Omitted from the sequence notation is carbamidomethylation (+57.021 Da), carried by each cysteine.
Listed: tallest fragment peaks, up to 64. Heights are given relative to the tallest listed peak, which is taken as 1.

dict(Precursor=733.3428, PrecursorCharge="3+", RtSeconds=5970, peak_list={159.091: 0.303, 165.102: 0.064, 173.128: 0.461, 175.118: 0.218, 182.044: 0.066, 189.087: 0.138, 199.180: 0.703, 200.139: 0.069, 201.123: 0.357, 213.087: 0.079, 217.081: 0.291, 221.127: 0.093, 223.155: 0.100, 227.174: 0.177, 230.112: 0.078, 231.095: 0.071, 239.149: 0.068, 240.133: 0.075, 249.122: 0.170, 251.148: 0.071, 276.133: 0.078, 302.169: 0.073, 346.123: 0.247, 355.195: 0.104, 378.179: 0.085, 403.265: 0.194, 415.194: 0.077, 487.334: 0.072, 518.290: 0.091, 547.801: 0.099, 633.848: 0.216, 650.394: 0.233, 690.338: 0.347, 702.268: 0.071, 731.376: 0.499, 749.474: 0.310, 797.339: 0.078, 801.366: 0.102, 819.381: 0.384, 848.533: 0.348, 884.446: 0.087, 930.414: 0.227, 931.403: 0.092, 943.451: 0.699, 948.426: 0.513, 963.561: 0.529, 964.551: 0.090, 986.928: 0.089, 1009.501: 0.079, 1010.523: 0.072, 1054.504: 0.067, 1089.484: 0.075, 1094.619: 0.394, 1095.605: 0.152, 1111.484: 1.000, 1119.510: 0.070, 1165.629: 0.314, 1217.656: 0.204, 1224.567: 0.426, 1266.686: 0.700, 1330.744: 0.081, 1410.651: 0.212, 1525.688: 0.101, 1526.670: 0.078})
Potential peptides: {"LLSETEDWLYEEGDDQKK": "secure, 99%"}
Chemical formula: C96H144N22O37 | Monoisotopic mass: 2197.0063 Da | Bond coverage: 10 of 17 | Precursor neutral mass: 2197.007 Da | Order taken from the database: S3-E6, G13-D14, Q16-K18
Fragment assignments:
- 403.265: y3
- 518.290: y4
- 690.338: y6
- 819.381: y7
- 948.426: y8
- 1111.484: y9
- 1224.567: y10
- 1410.651: y11
- 1525.688: y12
- 227.174: b2
- 801.366: y7-H2O
- 930.414: y8-H2O
- 931.403: y8-NH3
- 199.180: a2
- 346.123: internal-TED
- 415.194: internal-DWL
- 159.091: imm. W

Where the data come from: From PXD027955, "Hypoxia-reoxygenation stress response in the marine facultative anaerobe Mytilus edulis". Source organism: Mytilus edulis. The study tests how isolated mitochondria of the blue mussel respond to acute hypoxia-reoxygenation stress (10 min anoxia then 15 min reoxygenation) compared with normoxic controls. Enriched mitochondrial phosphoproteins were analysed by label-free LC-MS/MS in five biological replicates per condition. Conditions of this sample: material: digestive gland mitochondria; extract: phosphoprotein enrichment; treatment: hypoxia-reoxygenation (10 min anoxia, 15 min reoxygenation). Digestion was done with trypsin. Spectra from Q Exactive.